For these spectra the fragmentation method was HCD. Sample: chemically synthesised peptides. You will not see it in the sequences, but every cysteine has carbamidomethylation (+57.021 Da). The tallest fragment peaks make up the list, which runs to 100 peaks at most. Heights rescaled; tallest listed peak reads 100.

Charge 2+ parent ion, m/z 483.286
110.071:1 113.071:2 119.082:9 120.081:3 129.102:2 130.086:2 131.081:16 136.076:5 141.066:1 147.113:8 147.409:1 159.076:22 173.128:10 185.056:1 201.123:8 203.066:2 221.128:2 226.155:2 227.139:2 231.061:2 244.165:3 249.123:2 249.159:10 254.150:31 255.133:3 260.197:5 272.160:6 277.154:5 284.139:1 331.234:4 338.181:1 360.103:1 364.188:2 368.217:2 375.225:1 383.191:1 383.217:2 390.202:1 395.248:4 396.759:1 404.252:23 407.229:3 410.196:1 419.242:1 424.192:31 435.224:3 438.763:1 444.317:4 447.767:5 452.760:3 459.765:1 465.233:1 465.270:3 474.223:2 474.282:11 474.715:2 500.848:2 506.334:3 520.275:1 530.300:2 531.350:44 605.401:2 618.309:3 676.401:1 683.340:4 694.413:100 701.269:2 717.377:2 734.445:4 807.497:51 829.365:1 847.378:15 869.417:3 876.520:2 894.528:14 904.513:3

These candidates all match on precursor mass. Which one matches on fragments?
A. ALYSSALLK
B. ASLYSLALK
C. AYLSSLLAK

Answer B: ASLYSLALK. Matched b and y ions: 7 for A, 13 for B and 7 for C.

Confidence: high
Annotation:
* 694.413 = y6
* 807.497 = y7
* 531.350 = y5
* 254.150 = b3-H2O
* 404.252 = y7²⁺
* 159.076 = b2
* 131.081 = a2
* 894.528 = y8
* 474.282 = precursor-H2O²⁺
* 249.159 = internal LY-CO
* 173.128 = internal SL-CO
* 147.113 = y1
* 201.123 = internal SL
* 272.160 = b3
* 277.154 = internal LY
* 136.076 = imm Y
* 260.197 = y2
* 447.767 = y8²⁺
* 331.234 = y3
* 395.248 = y7-H2O²⁺
* 444.317 = y4
* 435.224 = b4
* 407.229 = a4
* 244.165 = a3
* 130.086 = y1-NH3
* 876.520 = y8-H2O
* 364.188 = internal SLY
* 129.102 = y1-H2O
* 676.401 = y6-H2O
* 438.763 = y8-H2O²⁺
* 141.066 = b2-H2O